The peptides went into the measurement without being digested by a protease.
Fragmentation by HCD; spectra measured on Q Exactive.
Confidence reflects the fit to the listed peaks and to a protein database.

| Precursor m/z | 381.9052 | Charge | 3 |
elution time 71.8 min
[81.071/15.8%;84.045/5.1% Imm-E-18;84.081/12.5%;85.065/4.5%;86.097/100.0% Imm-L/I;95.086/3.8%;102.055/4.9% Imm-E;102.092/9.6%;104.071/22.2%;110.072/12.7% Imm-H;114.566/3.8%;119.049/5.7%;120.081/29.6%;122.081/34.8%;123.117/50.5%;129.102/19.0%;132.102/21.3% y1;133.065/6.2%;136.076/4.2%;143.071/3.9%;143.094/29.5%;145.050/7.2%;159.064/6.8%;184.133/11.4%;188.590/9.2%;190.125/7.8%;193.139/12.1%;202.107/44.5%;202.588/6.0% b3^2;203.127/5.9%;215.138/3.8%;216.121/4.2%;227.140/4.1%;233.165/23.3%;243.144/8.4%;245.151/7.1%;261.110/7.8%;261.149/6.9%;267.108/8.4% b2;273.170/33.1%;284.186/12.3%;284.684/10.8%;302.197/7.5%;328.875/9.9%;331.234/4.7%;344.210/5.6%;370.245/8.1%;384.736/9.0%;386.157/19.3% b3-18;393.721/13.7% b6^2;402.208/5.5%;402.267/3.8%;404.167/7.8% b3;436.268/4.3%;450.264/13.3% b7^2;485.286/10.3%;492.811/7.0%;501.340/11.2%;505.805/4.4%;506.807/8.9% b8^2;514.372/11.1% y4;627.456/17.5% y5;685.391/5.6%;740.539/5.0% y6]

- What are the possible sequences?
  HEHLIRLLL - very strong, 99%

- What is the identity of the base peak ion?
  At m/z 86.097: Imm-L/I, corresponding to the immonium ion of leucine or isoleucine.

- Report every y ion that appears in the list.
  y1, y4, y5 and y6.